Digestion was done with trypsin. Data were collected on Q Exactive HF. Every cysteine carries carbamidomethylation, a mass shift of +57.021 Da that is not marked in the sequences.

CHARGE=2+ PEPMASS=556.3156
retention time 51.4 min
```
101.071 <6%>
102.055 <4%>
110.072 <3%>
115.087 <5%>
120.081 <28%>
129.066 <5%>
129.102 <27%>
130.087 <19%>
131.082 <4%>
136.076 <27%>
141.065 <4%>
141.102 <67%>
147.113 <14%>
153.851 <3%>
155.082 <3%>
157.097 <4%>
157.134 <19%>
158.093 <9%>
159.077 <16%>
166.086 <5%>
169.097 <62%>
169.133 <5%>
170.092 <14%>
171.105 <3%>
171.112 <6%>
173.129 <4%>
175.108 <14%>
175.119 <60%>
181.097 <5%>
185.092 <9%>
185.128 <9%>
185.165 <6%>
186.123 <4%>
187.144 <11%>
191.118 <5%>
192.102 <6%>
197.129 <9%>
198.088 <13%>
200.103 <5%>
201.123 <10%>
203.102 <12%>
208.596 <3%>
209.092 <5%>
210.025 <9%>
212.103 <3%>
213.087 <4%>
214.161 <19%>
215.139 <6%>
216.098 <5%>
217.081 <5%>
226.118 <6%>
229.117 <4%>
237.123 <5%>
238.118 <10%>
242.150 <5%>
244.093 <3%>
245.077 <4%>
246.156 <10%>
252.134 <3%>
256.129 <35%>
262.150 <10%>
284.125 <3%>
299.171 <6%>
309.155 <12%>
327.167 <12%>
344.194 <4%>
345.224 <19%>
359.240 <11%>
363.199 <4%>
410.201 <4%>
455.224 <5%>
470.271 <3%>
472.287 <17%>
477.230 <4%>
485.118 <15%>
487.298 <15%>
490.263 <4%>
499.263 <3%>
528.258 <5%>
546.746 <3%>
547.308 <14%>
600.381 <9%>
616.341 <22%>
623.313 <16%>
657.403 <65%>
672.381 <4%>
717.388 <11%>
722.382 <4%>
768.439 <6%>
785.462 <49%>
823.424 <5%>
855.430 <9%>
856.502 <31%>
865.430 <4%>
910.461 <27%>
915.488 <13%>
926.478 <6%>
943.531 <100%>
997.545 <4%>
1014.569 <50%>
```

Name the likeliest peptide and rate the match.
1. PASAQGIQLAR (prob. 99%)

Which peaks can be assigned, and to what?
imm. Q (101.071); internal-AS-CO (131.082); internal-AS-H2O (141.065); a2 (141.102); internal-LA-CO (157.134); y1-NH3 (158.093); internal-AS (159.077); b2 (169.097); internal-GI (171.112); y1 (175.119); internal-LA (185.128); internal-AQ (200.103); b3-H2O (238.118); internal-IQ (242.150); y2 (246.156); b3 (256.129); a4 (299.171); b4-H2O (309.155); b4 (327.167); y3 (359.240); b5 (455.224); y4-NH3 (470.271); y4 (487.298); prec-H2O 2+ (547.308); y5 (600.381); y6 (657.403); y7-NH3 (768.439); y7 (785.462); y8 (856.502); y9 (943.531); y10-NH3 (997.545); y10 (1014.569)

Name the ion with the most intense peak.
The ion y9 accounts for m/z 943.531: the last 9 residues (SAQGIQLAR), charge 1+.

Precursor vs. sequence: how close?
The error is +1.9 ppm, given a calculated m/z of 556.3146.